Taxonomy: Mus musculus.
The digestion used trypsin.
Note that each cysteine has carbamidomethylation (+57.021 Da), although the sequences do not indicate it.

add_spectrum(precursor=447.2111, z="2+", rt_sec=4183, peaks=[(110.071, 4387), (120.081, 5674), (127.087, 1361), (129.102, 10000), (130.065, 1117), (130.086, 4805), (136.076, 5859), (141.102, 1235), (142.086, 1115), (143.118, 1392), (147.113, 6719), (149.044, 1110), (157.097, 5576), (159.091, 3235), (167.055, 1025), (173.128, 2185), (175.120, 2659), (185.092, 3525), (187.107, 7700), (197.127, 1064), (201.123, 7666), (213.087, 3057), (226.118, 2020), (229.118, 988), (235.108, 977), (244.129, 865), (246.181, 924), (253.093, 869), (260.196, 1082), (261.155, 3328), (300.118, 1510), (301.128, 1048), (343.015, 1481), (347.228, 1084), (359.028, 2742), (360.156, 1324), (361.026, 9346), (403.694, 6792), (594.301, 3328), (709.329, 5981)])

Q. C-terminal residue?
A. K, lysine.

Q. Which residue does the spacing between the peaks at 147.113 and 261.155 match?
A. The match is asparagine (N): gap 114.042, residue mass 114.043.

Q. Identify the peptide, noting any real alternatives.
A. SPDFWNK, confident

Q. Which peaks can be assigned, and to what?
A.
mz,ion
147.113,y1
261.155,y2
594.301,y4
709.329,y5
403.694,y6(2+)
185.092,b2
300.118,b3
129.102,y1-H2O
130.086,y1-NH3
244.129,y2-NH3
157.097,a2
213.087,internal-PD
301.128,internal-WN
360.156,internal-PDF
120.081,F immonium
159.091,W immonium